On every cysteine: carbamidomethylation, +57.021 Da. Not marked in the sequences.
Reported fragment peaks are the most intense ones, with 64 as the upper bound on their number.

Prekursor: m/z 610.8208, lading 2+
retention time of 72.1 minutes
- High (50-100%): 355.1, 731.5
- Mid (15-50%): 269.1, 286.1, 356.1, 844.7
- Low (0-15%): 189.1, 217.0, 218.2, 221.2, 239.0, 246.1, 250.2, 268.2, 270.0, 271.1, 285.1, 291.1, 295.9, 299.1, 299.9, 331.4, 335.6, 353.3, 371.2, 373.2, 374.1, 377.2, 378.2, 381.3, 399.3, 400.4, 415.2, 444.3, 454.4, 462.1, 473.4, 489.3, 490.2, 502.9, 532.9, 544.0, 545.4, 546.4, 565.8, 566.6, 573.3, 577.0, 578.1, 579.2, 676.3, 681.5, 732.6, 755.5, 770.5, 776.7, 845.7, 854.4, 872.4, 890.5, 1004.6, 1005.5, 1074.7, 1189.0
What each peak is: a2 at 189.1, b2 at 217.0, y3 at 331.4, b3 at 377.2, y4 at 444.3, a4 at 462.1, b4 at 490.2, y8++ at 502.9, y5 at 545.4, y5 isotope at 546.4, b5 at 676.3, y6 at 731.5, y6 isotope at 732.6, y7 at 844.7, y7 isotope at 845.7, b7-H2O at 872.4, y8 at 1004.6, y8 isotope at 1005.5
Top candidate: TDCIWTILAK
Match confidence: 99%
Alternative assignments: n/a
Calculated mass: 1219.6271 Da
Explained intensity: 38%
Stretches of unproven order: T1-D2, L8-K10

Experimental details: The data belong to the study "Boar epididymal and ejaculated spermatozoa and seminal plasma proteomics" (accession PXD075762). Taxon: Sus scrofa domesticus. The sample: strain: Pietrain; material: ejaculated spermatozoa; health: mature fertile; fraction: gel band 18; extract: SDS extraction, SDS-PAGE in-gel tryptic digest. The protease here was trypsin. Fragmentation: CID; instrument: LTQ Orbitrap Velos. MS2 resolution: low (0.5 m/z tolerance).